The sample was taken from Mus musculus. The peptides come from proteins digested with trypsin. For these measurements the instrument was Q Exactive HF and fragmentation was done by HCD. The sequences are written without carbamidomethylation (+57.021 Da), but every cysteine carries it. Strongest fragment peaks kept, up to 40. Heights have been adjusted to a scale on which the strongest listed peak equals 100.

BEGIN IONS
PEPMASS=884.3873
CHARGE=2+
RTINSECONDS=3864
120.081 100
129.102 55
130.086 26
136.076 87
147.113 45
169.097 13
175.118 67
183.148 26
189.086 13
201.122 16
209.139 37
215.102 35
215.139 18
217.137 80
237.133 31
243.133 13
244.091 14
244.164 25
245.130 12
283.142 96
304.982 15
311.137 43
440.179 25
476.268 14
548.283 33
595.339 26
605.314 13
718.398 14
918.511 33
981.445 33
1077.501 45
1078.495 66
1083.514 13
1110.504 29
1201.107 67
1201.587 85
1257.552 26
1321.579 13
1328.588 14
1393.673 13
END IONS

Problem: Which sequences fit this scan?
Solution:
- FYEAFEGYDSIDSPK: high

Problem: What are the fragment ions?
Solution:
ion	m/z
y1	147.113
y2	244.164
y9	981.445
y11	1257.552
y12	1328.588
b2	311.137
b3	440.179
y1-H2O	129.102
y1-NH3	130.086
a2	283.142
imm F	120.081
imm Y	136.076

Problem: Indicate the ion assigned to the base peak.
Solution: At m/z 120.081 the ion is imm F, which denotes the immonium ion of phenylalanine.

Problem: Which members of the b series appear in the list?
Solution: b2 and b3.